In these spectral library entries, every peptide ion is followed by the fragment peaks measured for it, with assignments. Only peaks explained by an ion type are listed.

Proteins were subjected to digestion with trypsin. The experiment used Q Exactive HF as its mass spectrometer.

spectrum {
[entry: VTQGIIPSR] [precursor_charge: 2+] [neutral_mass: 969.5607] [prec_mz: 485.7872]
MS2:
[173.128,26] (a2)
[175.118,22] (y1)
[183.112,10] (b2-H2O)
[186.087,4] (internal-QG)
[201.123,21] (b2)
[230.113,7] (internal-TQ)
[245.125,6] (y2-NH3)
[287.135,5] (internal-TQG)
[299.170,18] (internal-QGI)
[342.177,22] (y3-NH3)
[359.203,77] (y3)
[376.724,22] (y7-H2O++)
[472.284,42] (y4)
[585.373,19] (y5)
[642.391,100] (y6)
[753.430,11] (y7-NH3)
[770.447,36] (y7)
}
P(correct): 0.99

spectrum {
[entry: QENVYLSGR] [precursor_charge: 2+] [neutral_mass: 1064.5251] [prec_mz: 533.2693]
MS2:
[158.092,3] (y1-NH3)
[175.118,20] (y1)
[215.114,3] (y2-NH3)
[230.112,11] (a2)
[232.140,5] (y2)
[240.097,16] (b2-H2O)
[241.081,21] (b2-NH3)
[258.107,4] (b2)
[302.145,9] (y3-NH3)
[319.171,27] (y3)
[354.139,12] (b3-H2O)
[355.122,40] (b3-NH3)
[372.149,5] (b3)
[432.255,43] (y4)
[453.212,6] (b4-H2O)
[454.193,12] (b4-NH3)
[524.263,26] (precursor-H2O++)
[595.317,100] (y5)
[694.385,19] (y6)
[791.406,4] (y7-NH3)
[808.427,43] (y7)
[937.463,12] (y8)
}
P(correct): 0.99

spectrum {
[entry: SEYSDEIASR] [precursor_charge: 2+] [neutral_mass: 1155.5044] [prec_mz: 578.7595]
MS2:
[158.092,7] (y1-NH3)
[175.118,36] (y1)
[189.086,68] (a2)
[217.081,69] (b2)
[333.187,34] (y3)
[446.272,15] (y4)
[575.314,41] (y5)
[690.341,46] (y6)
[777.371,100] (y7)
[940.438,94] (y8)
}
P(correct): 0.99

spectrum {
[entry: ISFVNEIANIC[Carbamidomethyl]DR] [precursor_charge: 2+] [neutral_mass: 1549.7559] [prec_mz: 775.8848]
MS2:
[175.118,59] (y1)
[201.123,19] (b2)
[207.112,15] (internal-SF-CO)
[235.106,19] (internal-SF)
[244.092,17] (internal-NE)
[330.179,57] (b3-H2O)
[450.175,20] (y3)
[677.305,26] (y5)
[748.339,100] (y6)
[861.422,94] (y7)
[1104.506,95] (y9)
}
P(correct): 0.99

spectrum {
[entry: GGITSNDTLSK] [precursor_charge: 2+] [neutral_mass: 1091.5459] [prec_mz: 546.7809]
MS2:
[173.129,13] (internal-LS-CO)
[201.123,11] (internal-LS)
[215.139,45] (internal-IT)
[228.135,13] (b3)
[234.145,20] (y2)
[329.183,14] (b4)
[418.156,13] (internal-TSND)
[448.276,21] (y4)
[677.343,14] (y6)
[764.379,65] (y7)
[865.431,100] (y8)
}
P(correct): 0.99